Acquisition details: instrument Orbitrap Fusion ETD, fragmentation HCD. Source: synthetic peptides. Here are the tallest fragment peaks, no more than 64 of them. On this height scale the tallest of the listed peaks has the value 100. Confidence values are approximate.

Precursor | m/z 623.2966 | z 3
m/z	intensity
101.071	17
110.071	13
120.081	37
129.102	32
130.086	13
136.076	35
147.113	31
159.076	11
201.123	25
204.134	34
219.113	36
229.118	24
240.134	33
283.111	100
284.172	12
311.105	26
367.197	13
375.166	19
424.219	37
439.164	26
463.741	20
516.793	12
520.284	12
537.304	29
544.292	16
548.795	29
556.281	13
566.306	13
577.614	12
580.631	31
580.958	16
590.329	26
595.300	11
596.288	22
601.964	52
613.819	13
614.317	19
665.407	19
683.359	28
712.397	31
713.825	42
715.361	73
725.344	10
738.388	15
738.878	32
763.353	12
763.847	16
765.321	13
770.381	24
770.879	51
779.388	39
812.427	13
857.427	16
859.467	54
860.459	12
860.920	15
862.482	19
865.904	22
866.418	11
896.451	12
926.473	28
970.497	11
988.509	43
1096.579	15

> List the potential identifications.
{"M(+15.99)YQGEFGLNM(+15.99)KLGYGK": "99%"}

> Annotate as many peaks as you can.
101.071 (immonium Q), 120.081 (immonium F), 129.102 (y(1)-18), 130.086 (y(1)-17), 136.076 (immonium Y), 147.113 (y(1)), 204.134 (y(2)), 283.111 (a(2)), 311.105 (b(2)), 367.197 (y(3)), 375.166 (b(3)-64), 424.219 (y(4)), 439.164 (b(3)), 463.741 (y(8)^2), 516.793 (y(10)-64^2), 520.284 (y(9)^2), 537.304 (y(5)), 548.795 (y(10)^2), 601.964 (prec-64^3), 613.819 (y(11)-17^2), 614.317 (y(11)-17^2 isotope), 683.359 (y(13)-64^2), 713.825 (b(12)-18^2), 715.361 (y(13)^2), 765.321 (b(7)-64), 770.381 (y(14)-18^2), 770.879 (y(14)-17^2), 779.388 (y(14)^2), 812.427 (y(7)), 860.920 (y(15)^2), 862.482 (y(8)-64), 926.473 (y(8)), 1096.579 (y(10))

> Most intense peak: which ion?
What appears at m/z 283.111 is a(2), namely the first 2 residues (MY), charge 1+, minus CO.

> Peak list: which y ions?
y1, y2, y3, y4, y5, y7, y8, y9, y10, y13, y14 and y15.

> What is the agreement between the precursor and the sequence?
The error is +1.9 ppm relative to the theoretical m/z of 623.2954.

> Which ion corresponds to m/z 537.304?
What appears at m/z 537.304 is y(5), namely the last 5 residues (LGYGK), charge 1+.